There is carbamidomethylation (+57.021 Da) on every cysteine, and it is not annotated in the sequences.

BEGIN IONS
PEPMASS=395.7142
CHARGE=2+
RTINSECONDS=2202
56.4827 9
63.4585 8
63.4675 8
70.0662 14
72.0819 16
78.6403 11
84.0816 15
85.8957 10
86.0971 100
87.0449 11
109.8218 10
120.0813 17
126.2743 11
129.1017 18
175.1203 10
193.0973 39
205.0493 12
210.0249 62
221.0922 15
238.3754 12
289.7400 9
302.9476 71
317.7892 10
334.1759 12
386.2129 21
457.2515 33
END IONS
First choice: GYLAGPGR, probability 98%
Mods: none; Monoisotopic mass: 789.4133 Da; Error: +0.6 ppm; Backbone bonds with an ion: 4 of 7; Source protein: Centrosome-associated protein ALMS1 (ALMS1, Q8TCU4); Position in protein: 4015-4022; Order not fixed by the main ion series: G1-Y2, G5-G7
Labelled peaks: immonium P 70.07, immonium L/I 86.10, y1 175.12, a2 193.10, b2 221.09, b3 334.18, y4 386.21, y5 457.25

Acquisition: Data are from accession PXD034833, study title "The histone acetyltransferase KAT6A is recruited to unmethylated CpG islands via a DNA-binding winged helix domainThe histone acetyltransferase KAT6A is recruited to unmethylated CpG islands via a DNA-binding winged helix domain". Species sampled: Homo sapiens. Affinity purification–mass spectrometry to identify interaction partners of the histone acetyltransferase KAT6A. FLAG-HA-tagged wild-type KAT6A, a winged helix WH1 KQ-AA DNA-binding mutant and a FLAG-HA-GFP control were stably expressed in HEK293 cells and immunoprecipitated, in biological triplicates. The sample: strain: HEK293; material: cells; extract: FLAG immunoprecipitation. Proteins were digested with trypsin. Which instrument and fragmentation? Q Exactive HF and HCD.